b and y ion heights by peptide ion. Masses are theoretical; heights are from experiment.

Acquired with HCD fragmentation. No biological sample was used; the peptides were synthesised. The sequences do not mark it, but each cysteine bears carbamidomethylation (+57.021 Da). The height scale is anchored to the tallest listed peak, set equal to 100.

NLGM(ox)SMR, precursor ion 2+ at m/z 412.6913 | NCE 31
175.119 10 y_1
228.134 20 b_2
270.617 1 y_4^2
285.156 4 b_3
299.128 1 y_5^2
306.159 3 y_2
355.670 6 y_6^2
393.191 12 y_3
432.191 1 b_4
540.227 11 y_4
597.248 100 y_5
710.332 4 y_6

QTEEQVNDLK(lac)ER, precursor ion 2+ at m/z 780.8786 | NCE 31
175.119 84 y_1
230.114 18 b_2
304.162 36 y_2
359.156 18 b_3
488.199 35 b_4
504.278 18 y_3
537.283 4 y_8^2
601.804 1 y_9^2
616.257 32 b_5
617.362 67 y_4
629.302 14 b_10^2
732.389 24 y_5
846.432 100 y_6
945.500 53 y_7
1057.480 6 b_9
1073.559 42 y_8
1202.601 20 y_9
1331.644 38 y_10

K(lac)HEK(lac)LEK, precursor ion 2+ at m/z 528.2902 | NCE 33
147.113 80 y_1
276.155 78 y_2
389.239 65 y_3
467.225 33 b_3
589.356 100 y_4
667.341 61 b_4